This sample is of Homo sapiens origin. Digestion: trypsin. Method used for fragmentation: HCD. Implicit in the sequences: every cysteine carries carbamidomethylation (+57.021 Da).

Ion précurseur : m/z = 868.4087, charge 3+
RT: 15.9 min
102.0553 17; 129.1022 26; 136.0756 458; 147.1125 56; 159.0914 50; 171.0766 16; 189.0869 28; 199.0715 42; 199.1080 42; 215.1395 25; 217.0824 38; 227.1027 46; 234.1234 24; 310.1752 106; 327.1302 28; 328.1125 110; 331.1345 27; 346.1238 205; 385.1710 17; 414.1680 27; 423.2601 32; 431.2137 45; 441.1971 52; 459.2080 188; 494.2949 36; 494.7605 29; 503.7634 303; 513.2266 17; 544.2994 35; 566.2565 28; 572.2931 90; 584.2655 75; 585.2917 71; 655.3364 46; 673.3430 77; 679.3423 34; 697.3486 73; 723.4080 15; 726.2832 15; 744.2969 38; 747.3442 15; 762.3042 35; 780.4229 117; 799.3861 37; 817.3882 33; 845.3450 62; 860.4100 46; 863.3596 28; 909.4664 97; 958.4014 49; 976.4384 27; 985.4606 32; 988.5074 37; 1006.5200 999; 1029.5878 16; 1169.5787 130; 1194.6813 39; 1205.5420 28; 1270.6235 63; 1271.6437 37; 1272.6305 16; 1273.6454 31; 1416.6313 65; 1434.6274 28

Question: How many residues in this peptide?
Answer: Number of residues: 23.

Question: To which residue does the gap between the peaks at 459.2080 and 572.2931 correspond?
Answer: Difference 113.0851, in line with leucine or isoleucine (L/I) (residue mass 113.0841).

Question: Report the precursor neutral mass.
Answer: Subtract 1.00728 from the m/z and multiply the result by 3: 2602.204 Da.

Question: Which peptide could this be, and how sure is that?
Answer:
- N(deam)TEILTGSWSDQTYPEGTQAIYK | 99%

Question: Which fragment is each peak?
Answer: y9 1006.5200; imm. Y 136.0756; y9^2 503.7634; b3 346.1238; b4 459.2080; y10 1169.5787; y7 780.4229; b3-H2O 328.1125; y2 310.1752; y8 909.4664; b5 572.2931; b6 673.3430; PEGTQA internal 584.2655; y10^2 585.2917; b13-H2O 1416.6313; y11 1270.6235; y1 147.1125; b4-H2O 441.1971; imm. W 159.0914; PE internal 227.1027; b6-H2O 655.3364; a4 431.2137; b2-H2O 199.0715; PE-CO internal 199.1080; b2 217.0824; y9-H2O 988.5074; b8-H2O 799.3861; y4 494.2949; a5 544.2994; b8 817.3882; b9-H2O 985.4606; y3 423.2601; y9-H2O^2 494.7605; b11 1205.5420; b13 1434.6274; a2 189.0869; y1-H2O 129.1022; LT internal 215.1395; PEGTQ internal 513.2266; imm. E 102.0553; PEGT internal 385.1710; y6 723.4080

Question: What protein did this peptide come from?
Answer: Complement factor H (CFH, P08603), residues 29 to 51.

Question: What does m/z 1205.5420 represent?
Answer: Ion b11 is the peak at m/z 1205.5420: the first 11 residues (NTEILTGSWSD), charge 1+.

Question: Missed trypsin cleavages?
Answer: No.